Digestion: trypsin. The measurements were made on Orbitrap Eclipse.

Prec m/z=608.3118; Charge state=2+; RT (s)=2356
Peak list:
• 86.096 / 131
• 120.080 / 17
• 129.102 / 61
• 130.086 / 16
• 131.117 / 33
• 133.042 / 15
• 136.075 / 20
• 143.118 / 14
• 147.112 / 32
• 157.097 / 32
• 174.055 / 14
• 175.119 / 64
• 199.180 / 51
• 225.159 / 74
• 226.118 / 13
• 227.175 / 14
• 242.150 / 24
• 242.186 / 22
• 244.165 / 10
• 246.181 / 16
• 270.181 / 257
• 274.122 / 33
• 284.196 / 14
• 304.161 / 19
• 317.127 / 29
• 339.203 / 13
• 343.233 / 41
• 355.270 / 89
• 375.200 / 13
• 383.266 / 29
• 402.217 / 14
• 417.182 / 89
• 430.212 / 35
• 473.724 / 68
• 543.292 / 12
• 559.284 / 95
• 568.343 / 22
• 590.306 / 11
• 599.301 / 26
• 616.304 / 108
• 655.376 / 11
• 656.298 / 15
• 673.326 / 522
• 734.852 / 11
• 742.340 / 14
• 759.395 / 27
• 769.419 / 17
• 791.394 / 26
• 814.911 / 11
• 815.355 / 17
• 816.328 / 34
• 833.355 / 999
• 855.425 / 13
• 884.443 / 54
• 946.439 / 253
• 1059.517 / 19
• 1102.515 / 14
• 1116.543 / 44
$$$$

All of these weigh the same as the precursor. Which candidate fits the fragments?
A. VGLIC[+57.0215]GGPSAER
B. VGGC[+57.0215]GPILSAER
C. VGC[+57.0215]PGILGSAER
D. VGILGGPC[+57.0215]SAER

A; VGLIC[+57.0215]GGPSAER.

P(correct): 0.99
Peak identities:
mz,ion
86.096,immonium L/I
129.102,a2
133.042,immonium C(cam)
157.097,b2
175.119,y1
199.180,internal-LI-CO
227.175,internal-LI
242.186,a3
270.181,b3
274.122,internal-IC[+57.0215]
284.196,internal-GLI
304.161,y2
355.270,a4
375.200,y3
383.266,b4
417.182,y8 2+
473.724,y9 2+
543.292,b5
559.284,y5
599.301,parent-H2O 2+
616.304,y6
656.298,y7-NH3
673.326,y7
816.328,y8-NH3
833.355,y8
946.439,y9
1059.517,y10
1116.543,y11